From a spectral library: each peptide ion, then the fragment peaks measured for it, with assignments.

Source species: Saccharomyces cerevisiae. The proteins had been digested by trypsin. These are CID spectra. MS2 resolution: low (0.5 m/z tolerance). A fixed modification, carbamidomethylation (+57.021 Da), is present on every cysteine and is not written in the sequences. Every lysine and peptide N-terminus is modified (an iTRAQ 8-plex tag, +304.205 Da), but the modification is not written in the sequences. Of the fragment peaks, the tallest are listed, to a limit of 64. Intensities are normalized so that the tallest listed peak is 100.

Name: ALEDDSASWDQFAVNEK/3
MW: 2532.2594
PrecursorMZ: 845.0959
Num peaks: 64
376.0 6
451.2 45 y1
562.3 7 y2-H2O
580.3 31 y2
618.5 5
628.5 5
631.3 20 b9-H2O^2
675.1 18
675.8 35
677.1 16
693.4 5
694.3 80 y3
695.3 22 y3 iso1
697.7 5 b10^2
721.5 7
735.2 9
756.7 45
757.4 32
761.4 11
762.4 15
764.5 7 y10^2
775.8 5
776.5 6
784.0 5
791.6 8
792.5 97
793.4 27 y4
794.3 11 y4 iso1
811.8 9
814.9 5
815.6 5
826.6 21
834.0 10
835.2 9 b12^2
836.1 23
861.8 24 b13-H2O^2
862.8 7
864.4 35 y5
865.4 13 y5 iso1
869.6 6
871.0 100 b13^2
872.4 15
911.2 5
912.0 11
920.3 48
920.9 61 b14^2
922.1 11
1006.6 19 b7
1007.4 7 b7 iso1
1011.5 9 y6
1040.7 6
1042.2 95 b16^2
1043.2 7
1075.5 11 b8-H2O
1093.4 15 b8
1164.7 10
1189.9 6
1279.7 13 b9
1280.6 8 b9 iso1
1349.6 8
1394.5 8 b10
1529.0 5
1532.0 5
1533.8 6
Probability: 0.99

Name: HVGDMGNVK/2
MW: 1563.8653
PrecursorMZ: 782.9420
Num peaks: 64
305.1 5
414.3 14 a1
441.1 4
442.2 42 b1
443.1 2 b1 iso1
449.9 2
451.2 37 y1
452.4 3 y1 iso1
513.3 8 a2
540.2 3
541.2 35 b2
542.0 2 b2 iso1
550.3 11 y2
557.5 2
598.3 8 b3
616.1 2
630.8 8
664.4 8 y3
668.3 7
712.2 7
713.3 100 b4
715.1 3
721.4 18 y4
774.1 10 precursor-H2O^2
795.3 2
844.4 11 b5
851.5 7
852.5 89 y5
901.3 5 b6
949.6 3 y6-H2O
967.4 10 y6
1015.4 21 b7
1016.2 3 b7 iso1
1023.6 8
1024.5 59 y7
1025.4 7 y7 iso1
1086.5 6 a8
1113.6 3
1114.6 38 b8
1122.8 4
1123.6 49 y8
1124.6 6 y8 iso1
1132.7 4
1260.7 11
1332.6 5
1333.7 5
1334.8 3
1335.7 14
1387.6 3
1390.7 2
1391.5 2
1392.8 6
1403.7 20
1404.7 36
1405.7 14
1406.7 18
1407.7 27
1408.7 33
1409.6 41
1410.7 34
1411.7 4
1417.5 2
1434.7 2
1437.2 4
Probability: 0.99

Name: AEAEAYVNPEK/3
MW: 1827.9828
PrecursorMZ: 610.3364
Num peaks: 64
214.2 2
330.2 4
339.1 51 y3^2
339.9 2
377.1 3
378.9 2
387.4 3
388.2 3
388.8 2 b5^2
395.4 2
396.1 34 y4^2
396.7 3
445.6 5
446.5 2
451.2 18 y1
452.3 3 y1 iso1
470.2 42 b6^2
471.3 2
519.1 11
519.8 100 b7^2
527.2 2 y6^2
552.5 2
561.7 2
562.3 4 y2-H2O
563.0 2 y7^2
576.8 28 b8^2
580.3 6 y2
583.5 2
588.4 3
589.8 2
594.5 3
597.2 2
598.5 5
604.5 15 precursor-H2O^3
624.0 2
625.2 5 b9^2
632.9 5
659.3 3 y3-H2O
675.1 2
676.2 3
676.8 3
677.5 61 y3
680.8 3 b10-H2O^2
681.4 2
689.5 21 b10^2
690.7 3
774.3 2
776.3 9 b5
777.3 2 b5 iso1
791.3 25 y4
792.3 4 y4 iso1
827.9 2
834.4 2
835.1 2
836.6 7
837.5 5
939.4 14 b6
940.4 3 b6 iso1
1021.4 2
1038.5 15 b7
1039.4 2 b7 iso1
1152.6 19 b8
1153.5 3 b8 iso1
1265.5 2
Probability: 0.99